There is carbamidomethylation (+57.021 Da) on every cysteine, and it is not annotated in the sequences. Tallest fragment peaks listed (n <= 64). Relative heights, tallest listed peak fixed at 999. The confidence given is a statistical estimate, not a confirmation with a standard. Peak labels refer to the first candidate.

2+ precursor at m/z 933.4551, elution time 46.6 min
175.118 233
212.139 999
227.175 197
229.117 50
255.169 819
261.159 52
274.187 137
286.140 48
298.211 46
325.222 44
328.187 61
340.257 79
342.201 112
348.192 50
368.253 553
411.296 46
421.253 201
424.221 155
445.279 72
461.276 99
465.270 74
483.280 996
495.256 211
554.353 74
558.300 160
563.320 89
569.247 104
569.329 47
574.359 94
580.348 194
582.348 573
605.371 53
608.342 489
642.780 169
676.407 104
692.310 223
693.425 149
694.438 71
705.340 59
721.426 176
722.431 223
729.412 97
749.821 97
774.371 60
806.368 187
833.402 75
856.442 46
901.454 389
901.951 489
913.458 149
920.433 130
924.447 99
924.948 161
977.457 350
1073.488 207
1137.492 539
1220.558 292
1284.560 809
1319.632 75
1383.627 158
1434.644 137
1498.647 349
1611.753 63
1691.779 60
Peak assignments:
175.118	y1 +R
274.187	y2 +V
421.253	y3 +F
705.340	y5 +M[Oxidation]H
833.402	y6 +Q
920.433	y7 +S
977.457	y8 +G
1137.492	y9 +C
569.247	y9++
1284.560	y10 +F
642.780	y10++
1383.627	y11 +V
692.310	y11++
1498.647	y12 +D
749.821	y12++
1611.753	y13 +L
806.368	y13++
255.169	b2 +[Formyl]-LI
368.253	b3 +L
483.280	b4 +D
582.348	b5 +V
729.412	b6 +F
1691.779	b14
856.442	y7-CH4SO
913.458	y8-CH4SO
1073.488	y9-CH4SO
1220.558	y10-CH4SO
1319.632	y11-CH4SO
1434.644	y12-CH4SO
774.371	y13-CH4SO++
465.270	b4-H2O
227.175	a2
340.257	a3
554.353	a5
901.454	parent-CH4SO++
924.447	parent-H2O++
924.948	parent-NH3++
229.117	internal-LD
328.187	internal-LDV
342.201	internal-ILD
901.951	parent-CH4SO++ 13C
Match: [Formyl]-LILDVFCGSQM[Oxidation]HFVR (85%)
Error: -0.4 ppm
Bonds covered: 12 of 14
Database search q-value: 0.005
Source protein: Glucose-6-phosphate 1-dehydrogenase (G6PD, P11413)
Location: 440-454
Precursor neutral mass: 1864.896 Da
Stretches of unproven order: L1-I2, M11-H12

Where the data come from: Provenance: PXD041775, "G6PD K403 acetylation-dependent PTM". Sample organism: Homo sapiens. Cleavage enzyme: trypsin. These are HCD spectra acquired on Q Exactive.